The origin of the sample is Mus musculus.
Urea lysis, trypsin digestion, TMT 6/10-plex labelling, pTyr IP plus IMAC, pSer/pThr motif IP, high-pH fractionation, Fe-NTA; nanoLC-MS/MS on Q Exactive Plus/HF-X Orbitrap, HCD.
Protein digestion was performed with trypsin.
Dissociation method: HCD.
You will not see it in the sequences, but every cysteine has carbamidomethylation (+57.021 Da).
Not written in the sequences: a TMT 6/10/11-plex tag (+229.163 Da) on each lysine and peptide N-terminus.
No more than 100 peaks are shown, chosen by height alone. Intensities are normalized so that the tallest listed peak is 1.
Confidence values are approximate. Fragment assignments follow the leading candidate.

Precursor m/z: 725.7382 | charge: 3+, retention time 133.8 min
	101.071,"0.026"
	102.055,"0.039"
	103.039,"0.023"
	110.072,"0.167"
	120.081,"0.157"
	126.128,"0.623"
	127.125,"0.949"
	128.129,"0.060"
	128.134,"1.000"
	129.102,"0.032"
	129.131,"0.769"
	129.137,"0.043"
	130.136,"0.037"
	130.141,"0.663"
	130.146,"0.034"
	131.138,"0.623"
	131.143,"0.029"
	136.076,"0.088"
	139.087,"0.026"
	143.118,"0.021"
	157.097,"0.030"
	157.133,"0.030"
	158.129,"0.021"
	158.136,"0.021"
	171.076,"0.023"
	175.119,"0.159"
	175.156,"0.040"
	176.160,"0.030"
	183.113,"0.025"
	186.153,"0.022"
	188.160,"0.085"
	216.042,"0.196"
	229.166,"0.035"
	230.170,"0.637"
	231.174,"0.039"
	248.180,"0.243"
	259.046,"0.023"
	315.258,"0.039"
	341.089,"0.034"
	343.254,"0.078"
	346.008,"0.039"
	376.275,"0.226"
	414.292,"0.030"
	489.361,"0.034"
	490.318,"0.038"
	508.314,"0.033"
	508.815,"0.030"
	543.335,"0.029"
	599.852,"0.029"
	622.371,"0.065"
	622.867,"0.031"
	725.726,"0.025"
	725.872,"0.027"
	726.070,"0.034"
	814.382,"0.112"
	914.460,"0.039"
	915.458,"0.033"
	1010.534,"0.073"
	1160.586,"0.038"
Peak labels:
102.055 immonium E
126.128 reporter ion
127.125 reporter ion
128.129 reporter ion
128.134 reporter ion
129.131 reporter ion
129.137 reporter ion
130.136 reporter ion
130.141 reporter ion
130.146 reporter ion
131.138 reporter ion
131.143 reporter ion
136.076 immonium Y
216.042 immonium Y(ph)
230.170 cleaved tag
231.174 cleaved tag 13C
315.258 a1
343.254 b1
376.275 y1
414.292 b2
489.361 y2
508.314 b5^2
508.815 b5^2 13C
543.335 b3
622.371 b7^2
914.460 y5-H2O
915.458 y5-H2O 13C
1160.586 y7
Sequence: LAEKDLDEAY[Phospho]LK
Estimated confidence: almost certain, 99%
Mods: phosphorylation on Y10
Calculated monoisotopic mass: 2174.1844 Da
Protein's organism: Mus musculus
Measured neutral mass: 2174.193 Da
Order not shown by the fragments: K4-D5, L6-D7, E8-Y10